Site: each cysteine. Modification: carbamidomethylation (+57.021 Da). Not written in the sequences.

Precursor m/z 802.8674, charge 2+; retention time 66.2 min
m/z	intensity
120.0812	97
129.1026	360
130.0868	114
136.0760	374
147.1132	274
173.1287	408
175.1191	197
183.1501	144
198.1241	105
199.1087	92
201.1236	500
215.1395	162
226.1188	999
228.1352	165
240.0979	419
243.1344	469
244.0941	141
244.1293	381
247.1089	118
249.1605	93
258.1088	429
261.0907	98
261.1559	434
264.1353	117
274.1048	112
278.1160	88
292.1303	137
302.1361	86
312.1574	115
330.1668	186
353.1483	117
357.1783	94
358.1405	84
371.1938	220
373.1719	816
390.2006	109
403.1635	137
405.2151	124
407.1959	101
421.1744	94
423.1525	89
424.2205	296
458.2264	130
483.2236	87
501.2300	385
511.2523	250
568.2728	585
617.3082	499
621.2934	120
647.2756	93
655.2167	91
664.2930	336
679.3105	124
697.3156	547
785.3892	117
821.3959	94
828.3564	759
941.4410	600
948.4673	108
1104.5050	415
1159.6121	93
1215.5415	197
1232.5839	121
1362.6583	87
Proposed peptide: (carb)-SLEQYLMEGSYNK, probability 99%
Mods: carbamylation on the N-terminus; Chemical formula: C69H105N17O25S; Error: +0.9 ppm; Intensity explained: 71%; Bond coverage: 11 of 12; From protein: 26S proteasome non-ATPase regulatory subunit 8 (PSMD8, P48556); Position in protein: 231-243; Residues whose order the peaks leave open: S1-L2
Fragment matches: [(129.1026, "y1-H2O"), (130.0868, "y1-NH3"), (136.0760, "immonium Y"), (147.1132, "y1"), (215.1395, "internal LE-CO"), (226.1188, "b2-H2O"), (240.0979, "internal EQ-H2O"), (243.1344, "internal LE"), (244.1293, "b2"), (258.1088, "internal EQ"), (261.0907, "internal ME"), (261.1559, "y2"), (264.1353, "internal QY-CO"), (274.1048, "internal EGS"), (278.1160, "internal YN"), (292.1303, "internal QY"), (371.1938, "internal LEQ"), (373.1719, "b3"), (403.1635, "internal EQY-H2O"), (405.2151, "internal QYL"), (407.1959, "y3-NH3"), (421.1744, "internal EQY"), (424.2205, "y3"), (483.2236, "b4-H2O"), (501.2300, "b4"), (511.2523, "y4"), (568.2728, "y5"), (664.2930, "b5"), (679.3105, "y6-H2O"), (697.3156, "y6"), (828.3564, "y7"), (941.4410, "y8"), (1104.5050, "y9"), (1215.5415, "y10-NH3")]

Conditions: This one is from Homo sapiens. The sample: clinical group: histologically normal; time: adult; material: monocytes; extract: basic reversed-phase peptide fractionation; method: basic reversed-phase fractionation, LTQ Orbitrap Elite; fraction: 11. Fragmentation technique: HCD.